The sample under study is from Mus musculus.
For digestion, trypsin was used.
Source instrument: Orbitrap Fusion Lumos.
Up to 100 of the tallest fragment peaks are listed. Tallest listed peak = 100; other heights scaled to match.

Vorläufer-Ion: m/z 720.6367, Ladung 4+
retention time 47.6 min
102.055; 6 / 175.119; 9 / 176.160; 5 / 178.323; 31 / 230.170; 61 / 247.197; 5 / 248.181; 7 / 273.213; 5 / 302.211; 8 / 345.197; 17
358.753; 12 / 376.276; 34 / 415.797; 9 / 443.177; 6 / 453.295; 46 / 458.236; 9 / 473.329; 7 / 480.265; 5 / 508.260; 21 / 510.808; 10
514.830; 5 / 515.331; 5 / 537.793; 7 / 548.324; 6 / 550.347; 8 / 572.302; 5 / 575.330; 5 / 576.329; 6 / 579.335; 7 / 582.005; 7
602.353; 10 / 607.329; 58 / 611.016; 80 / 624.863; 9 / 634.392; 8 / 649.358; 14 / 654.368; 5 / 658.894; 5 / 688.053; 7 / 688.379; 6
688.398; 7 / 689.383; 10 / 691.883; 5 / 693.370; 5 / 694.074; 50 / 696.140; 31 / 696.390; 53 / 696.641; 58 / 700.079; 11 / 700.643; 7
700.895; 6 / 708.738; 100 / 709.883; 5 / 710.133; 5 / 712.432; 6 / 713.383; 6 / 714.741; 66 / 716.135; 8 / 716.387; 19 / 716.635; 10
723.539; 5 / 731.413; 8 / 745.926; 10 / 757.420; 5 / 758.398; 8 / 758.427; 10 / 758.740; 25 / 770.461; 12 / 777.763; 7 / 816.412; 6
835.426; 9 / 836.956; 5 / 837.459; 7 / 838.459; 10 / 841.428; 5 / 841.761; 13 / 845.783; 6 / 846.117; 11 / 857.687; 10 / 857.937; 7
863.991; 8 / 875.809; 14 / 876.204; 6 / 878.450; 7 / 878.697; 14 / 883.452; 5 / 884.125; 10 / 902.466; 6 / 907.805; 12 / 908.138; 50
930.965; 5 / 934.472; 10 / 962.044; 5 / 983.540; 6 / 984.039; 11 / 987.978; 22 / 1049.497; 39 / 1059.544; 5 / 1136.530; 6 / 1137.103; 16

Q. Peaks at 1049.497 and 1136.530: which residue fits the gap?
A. The observed gap, 87.033, agrees with the residue mass of serine (S), 87.032.

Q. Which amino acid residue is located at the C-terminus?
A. Lysine, symbol K.

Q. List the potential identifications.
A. (tmt)-DYVPTEDSPRLEVEN(deam)K(tmt)GDK(tmt) - very strong

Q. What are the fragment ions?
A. 376.276 [y1] | 548.324 [y3] | 453.295 [y4^2+] | 510.808 [y5^2+] | 575.330 [y6^2+] | 624.863 [y7^2+] | 689.383 [y8^2+] | 745.926 [y9^2+] | 582.005 [y11^3+] | 611.016 [y12^3+] | 649.358 [y13^3+] | 1137.103 [y16^2+] | 845.783 [y18^3+] | 345.197 [b1] | 508.260 [b2] | 607.329 [b3] | 934.472 [b6] | 1049.497 [b7] | 1136.530 [b8] | 816.412 [b12^2+] | 987.978 [b15^2+] | 835.426 [b18^3+] | 863.991 [y11-17^2+] | 480.265 [a2] | 579.335 [a3] | 716.135 [parent-18^4+] | 716.387 [parent-17^4+] | 443.177 [int PTED] | 102.055 [immonium E] | 230.170 [tag ion] | 716.635 [parent-17^4+ isotope] | 846.117 [y18^3+ isotope]